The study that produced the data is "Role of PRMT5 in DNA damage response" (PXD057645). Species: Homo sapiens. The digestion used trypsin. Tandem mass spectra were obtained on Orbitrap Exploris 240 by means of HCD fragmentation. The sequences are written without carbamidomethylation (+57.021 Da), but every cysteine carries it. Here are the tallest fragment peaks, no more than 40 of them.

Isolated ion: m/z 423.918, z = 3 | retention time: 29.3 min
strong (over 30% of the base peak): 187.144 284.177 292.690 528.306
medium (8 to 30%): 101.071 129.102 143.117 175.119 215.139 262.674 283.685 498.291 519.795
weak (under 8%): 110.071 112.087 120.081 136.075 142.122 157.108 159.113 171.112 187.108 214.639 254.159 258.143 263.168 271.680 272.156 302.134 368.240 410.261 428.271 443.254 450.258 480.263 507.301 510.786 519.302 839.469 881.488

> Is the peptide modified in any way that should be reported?
No modification to report.

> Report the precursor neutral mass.
1268.732 Da, the result of (m/z minus 1.00728) times 3.

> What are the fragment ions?
immonium R-NH3: 112.087
int. IG-CO: 143.117
y1-H2O: 157.108
int. SV-CO: 159.113
int. IG: 171.112
y1: 175.119
int. SV: 187.108
a2: 187.144
b2: 215.139
int. PR: 254.159
int. GIS: 258.143
y4-NH3²⁺: 284.177
y4²⁺: 292.690
int. SVD: 302.134
int. PRR: 410.261
y7²⁺: 443.254
y9-H2O²⁺: 519.302
y9-NH3²⁺: 519.795
y9²⁺: 528.306

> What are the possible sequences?
TIGISVDPRRR
Confidence: strong, 90%
Alternatives: none

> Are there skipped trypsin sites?
The number of missed sites is 2: after R9 and R10.